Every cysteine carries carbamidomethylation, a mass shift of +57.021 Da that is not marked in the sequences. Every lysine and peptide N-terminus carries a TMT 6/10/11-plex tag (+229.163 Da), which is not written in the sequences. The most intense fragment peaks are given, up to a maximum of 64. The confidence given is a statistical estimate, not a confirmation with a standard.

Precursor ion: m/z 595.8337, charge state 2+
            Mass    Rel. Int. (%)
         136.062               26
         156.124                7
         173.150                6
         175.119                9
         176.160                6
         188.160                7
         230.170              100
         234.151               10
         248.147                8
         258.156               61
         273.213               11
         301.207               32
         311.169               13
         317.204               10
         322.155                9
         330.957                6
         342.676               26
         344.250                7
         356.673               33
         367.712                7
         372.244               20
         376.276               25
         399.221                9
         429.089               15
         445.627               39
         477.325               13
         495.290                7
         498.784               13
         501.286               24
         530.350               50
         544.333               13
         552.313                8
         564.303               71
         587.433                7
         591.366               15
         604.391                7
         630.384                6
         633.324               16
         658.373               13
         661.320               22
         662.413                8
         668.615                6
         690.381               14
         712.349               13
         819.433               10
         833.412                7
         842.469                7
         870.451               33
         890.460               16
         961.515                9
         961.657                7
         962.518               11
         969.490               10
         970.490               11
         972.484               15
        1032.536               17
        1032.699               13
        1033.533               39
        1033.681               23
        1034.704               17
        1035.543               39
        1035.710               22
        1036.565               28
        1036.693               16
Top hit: AAECPGK [confident, 99%]
Mods: only the fixed ones; Molecular formula: C45[13C]8H89N11[15N]2O15S; Theoretical neutral mass: 1189.6531 Da; Precursor error: -0.2 ppm; Share of listed intensity explained: 28%; Backbone bonds with an ion: 5 of 6; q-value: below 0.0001; Precursor neutral mass: 1189.653 Da; Order not fixed by the main ion series: P5-G6
Ion assignments:
tag ion	230.17
a1	273.21
b1	301.21
a2	344.25
b2	372.24
y1	376.28
b3	501.29
y3	530.35
a4	633.32
b4	661.32
y4	690.38
y6	890.46

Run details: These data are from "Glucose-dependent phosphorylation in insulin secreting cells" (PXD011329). Species: Rattus norvegicus. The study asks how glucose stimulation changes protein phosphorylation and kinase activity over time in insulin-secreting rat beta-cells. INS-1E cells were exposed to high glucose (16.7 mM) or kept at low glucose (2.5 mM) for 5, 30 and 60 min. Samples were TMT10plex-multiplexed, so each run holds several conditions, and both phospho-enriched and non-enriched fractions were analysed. Experimental condition: strain: INS-1E; material: cell lysate; medium: Krebs-Ringer bicarbonate HEPES buffer; multiplexed conditions: high glucose 16.7 mM and low glucose 2.5 mM at 5, 30 and 60 min. Protein digestion was performed with trypsin. Mass spectrometer: LTQ Orbitrap Elite.